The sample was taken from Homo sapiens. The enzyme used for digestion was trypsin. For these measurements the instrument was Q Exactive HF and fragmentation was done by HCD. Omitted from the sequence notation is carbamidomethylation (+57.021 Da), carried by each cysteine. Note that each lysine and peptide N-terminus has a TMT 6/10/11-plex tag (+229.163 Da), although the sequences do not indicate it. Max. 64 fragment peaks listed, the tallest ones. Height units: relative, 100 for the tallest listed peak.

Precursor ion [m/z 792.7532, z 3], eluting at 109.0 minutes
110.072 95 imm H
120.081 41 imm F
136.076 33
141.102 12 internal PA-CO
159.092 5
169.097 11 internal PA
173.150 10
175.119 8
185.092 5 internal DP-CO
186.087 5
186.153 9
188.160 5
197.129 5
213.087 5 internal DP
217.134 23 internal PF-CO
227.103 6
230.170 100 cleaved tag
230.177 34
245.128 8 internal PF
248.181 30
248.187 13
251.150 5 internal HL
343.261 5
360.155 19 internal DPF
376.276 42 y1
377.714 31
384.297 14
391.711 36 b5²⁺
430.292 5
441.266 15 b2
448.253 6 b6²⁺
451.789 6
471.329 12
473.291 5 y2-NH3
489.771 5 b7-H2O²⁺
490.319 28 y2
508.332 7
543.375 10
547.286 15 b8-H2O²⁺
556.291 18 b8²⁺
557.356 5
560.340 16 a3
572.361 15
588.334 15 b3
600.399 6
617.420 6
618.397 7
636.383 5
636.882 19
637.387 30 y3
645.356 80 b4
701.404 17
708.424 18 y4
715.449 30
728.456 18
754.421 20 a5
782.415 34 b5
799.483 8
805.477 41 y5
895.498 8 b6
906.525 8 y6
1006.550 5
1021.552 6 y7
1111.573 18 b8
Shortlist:
1) PNFGHLTDPFDTPAFNK, probability 99%
Molecular formula: C105[13C]8H164N24[15N]2O30; Calculated monoisotopic mass: 2375.2316 Da; Precursor mass error: +2.6 ppm; Explained intensity: 67%; Protein match: Nardilysin (NRDC, O43847); Organism: Homo sapiens; Order not shown by the fragments: P1-N2, T7-D8, P9-F10